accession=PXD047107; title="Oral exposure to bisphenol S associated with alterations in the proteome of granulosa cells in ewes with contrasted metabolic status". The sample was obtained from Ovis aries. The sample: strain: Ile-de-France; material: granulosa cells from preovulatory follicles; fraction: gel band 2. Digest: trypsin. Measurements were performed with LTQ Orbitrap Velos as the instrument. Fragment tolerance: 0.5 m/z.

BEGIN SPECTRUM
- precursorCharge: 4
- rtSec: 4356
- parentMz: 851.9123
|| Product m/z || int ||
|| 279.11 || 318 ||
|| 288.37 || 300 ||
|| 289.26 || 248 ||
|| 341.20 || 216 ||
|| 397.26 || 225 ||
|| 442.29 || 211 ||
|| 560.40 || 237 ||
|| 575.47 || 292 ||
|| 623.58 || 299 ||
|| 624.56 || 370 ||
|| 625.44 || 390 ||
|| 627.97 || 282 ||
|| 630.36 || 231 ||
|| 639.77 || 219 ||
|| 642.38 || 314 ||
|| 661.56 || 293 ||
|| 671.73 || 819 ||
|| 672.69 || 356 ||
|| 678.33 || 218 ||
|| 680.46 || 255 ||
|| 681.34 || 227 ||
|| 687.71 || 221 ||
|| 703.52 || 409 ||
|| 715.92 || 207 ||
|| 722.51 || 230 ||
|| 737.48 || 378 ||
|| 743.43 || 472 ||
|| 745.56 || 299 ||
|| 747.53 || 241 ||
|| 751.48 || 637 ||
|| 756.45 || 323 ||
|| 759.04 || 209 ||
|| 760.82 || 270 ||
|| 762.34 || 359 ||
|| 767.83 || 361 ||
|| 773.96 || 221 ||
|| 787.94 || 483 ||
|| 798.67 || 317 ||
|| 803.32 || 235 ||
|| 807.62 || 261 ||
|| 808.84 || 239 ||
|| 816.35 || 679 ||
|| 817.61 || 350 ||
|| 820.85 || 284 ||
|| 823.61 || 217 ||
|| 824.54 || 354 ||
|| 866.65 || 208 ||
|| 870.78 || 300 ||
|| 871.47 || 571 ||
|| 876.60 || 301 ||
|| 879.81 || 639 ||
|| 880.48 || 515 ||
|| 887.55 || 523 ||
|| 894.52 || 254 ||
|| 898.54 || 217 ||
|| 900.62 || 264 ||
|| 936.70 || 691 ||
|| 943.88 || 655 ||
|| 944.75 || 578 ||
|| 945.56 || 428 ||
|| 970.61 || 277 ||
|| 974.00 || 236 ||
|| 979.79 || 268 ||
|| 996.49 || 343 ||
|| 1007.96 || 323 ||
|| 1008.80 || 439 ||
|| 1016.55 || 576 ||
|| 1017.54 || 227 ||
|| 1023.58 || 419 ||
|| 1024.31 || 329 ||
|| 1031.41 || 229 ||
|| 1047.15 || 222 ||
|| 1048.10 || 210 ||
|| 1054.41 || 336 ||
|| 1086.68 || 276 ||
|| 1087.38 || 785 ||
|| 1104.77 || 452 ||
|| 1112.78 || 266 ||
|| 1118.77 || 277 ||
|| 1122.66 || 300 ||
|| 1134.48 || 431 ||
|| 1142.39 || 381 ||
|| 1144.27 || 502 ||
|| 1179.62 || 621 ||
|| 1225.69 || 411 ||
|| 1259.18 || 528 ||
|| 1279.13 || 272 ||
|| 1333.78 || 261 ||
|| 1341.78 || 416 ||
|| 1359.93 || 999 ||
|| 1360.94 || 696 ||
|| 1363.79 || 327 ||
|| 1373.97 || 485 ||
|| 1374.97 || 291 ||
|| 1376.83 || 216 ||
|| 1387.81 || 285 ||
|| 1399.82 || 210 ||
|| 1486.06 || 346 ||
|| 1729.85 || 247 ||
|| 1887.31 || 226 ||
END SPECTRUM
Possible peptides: {"KPPDADGC(cam)LHADPDLGVLC(pam)PTGC(cam)QLQDTLVK": 0.75}
Measured neutral mass: 3403.620 Da
Ion assignments: 288.37 [y5^2]; 575.47 [y5]; 624.56 [b6]; 639.77 [b12^2]; 680.46 [y12^2]; 703.52 [y6]; 745.56 [b14^2]; 767.83 [y13^2 or b22^3]; 823.61 [b8-18]; 936.70 [b18^2]; 1023.58 [b19^2]; 1086.68 [y9-18]; 1104.77 [y9]; 1359.93 [y12]; 1360.94 [y12 13C]